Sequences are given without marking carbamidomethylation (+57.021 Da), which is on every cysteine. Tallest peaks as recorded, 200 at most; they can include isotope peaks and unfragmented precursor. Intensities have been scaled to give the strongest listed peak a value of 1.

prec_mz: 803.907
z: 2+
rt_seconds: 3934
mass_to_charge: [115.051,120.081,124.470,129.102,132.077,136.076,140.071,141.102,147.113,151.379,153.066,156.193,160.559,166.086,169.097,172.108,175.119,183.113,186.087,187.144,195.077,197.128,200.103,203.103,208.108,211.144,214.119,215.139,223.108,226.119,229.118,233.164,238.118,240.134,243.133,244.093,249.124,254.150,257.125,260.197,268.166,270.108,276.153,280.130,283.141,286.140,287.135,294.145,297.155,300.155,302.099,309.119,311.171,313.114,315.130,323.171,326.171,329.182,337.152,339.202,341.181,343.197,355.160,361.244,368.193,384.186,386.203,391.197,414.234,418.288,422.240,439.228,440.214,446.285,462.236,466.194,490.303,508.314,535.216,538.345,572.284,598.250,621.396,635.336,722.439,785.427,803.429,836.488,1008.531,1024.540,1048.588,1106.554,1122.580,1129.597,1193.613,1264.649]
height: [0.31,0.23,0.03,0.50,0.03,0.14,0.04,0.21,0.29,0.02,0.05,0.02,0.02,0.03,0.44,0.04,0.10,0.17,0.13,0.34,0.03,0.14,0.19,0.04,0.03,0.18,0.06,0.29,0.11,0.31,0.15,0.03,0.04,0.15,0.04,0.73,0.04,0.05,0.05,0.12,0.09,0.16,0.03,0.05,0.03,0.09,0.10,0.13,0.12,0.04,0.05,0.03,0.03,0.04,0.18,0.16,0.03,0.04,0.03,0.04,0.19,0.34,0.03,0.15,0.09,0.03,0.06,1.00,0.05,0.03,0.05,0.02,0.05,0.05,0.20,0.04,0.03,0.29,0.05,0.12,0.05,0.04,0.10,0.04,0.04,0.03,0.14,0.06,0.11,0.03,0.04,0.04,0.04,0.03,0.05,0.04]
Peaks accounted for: 115.051 [b2], 120.081 [F immonium], 129.102 [y1-18], 147.113 [y1], 244.093 [b3], 257.125 [int AAN], 260.197 [y2], 286.140 [int GEV], 300.155 [int EVA], 311.171 [int NTL-18], 329.182 [int NTL], 361.244 [y3], 490.303 [y4-18], 508.314 [y4], 621.396 [y5], 722.439 [y6], 836.488 [y7], 1008.531 [y9], 1122.580 [y10], 1193.613 [y11], 1264.649 [y12]
Likeliest peptide: GGEVAANGDNTLFTIK
Certainty: high
Mods: none; Elemental formula: C69H111N19O25; Intensity explained: 30%; Source protein: Actin-related protein 2/3 complex subunit 2 (ARC35, P53731); Taxon: Saccharomyces cerevisiae; Precursor neutral mass: 1605.799 Da; Cleavage: one end was not made by the enzyme

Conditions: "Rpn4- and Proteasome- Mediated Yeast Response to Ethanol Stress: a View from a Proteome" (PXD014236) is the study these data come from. Sample organism: Saccharomyces cerevisiae. Conditions of this sample: medium: YPD. The digesting enzyme was trypsin. Mass spectrometer used: Q Exactive HF.